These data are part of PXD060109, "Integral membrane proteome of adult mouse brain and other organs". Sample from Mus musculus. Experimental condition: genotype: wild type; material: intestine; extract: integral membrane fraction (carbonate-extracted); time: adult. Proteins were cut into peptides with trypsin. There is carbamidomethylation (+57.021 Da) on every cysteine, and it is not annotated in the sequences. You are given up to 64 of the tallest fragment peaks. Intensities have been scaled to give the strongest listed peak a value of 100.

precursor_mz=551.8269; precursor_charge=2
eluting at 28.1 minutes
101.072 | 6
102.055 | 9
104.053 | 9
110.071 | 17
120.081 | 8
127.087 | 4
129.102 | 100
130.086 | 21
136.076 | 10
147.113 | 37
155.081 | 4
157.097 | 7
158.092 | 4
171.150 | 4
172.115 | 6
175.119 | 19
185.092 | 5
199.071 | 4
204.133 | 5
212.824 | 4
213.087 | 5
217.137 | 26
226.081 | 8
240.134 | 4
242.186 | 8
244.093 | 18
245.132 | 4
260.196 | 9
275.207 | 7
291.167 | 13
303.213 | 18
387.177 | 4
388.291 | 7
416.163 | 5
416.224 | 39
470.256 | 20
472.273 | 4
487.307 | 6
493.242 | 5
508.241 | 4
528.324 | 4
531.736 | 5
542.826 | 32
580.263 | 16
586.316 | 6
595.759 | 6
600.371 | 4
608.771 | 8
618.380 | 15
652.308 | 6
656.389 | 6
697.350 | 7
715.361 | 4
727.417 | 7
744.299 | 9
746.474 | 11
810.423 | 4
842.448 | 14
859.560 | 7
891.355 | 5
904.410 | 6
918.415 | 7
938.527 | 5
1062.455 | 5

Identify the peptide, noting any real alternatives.
ENLKTELKK (confidence 0.99)

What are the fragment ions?
102.055: a1 | 129.102: y1-18 | 130.086: y1-17 | 147.113: y1 | 226.081: b2-18 | 244.093: b2 | 275.207: y2 | 388.291: y3 | 470.256: b8-17^2 | 472.273: int(LKTE) | 487.307: y8^2 | 542.826: parent-18^2 | 586.316: b5 | 600.371: y5-18 | 618.380: y5 | 697.350: b6-18 | 715.361: b6 | 746.474: y6 | 859.560: y7 | 938.527: b8-18

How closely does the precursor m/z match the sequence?
The mass error is -0.1 ppm, as the calculated m/z is 551.8270.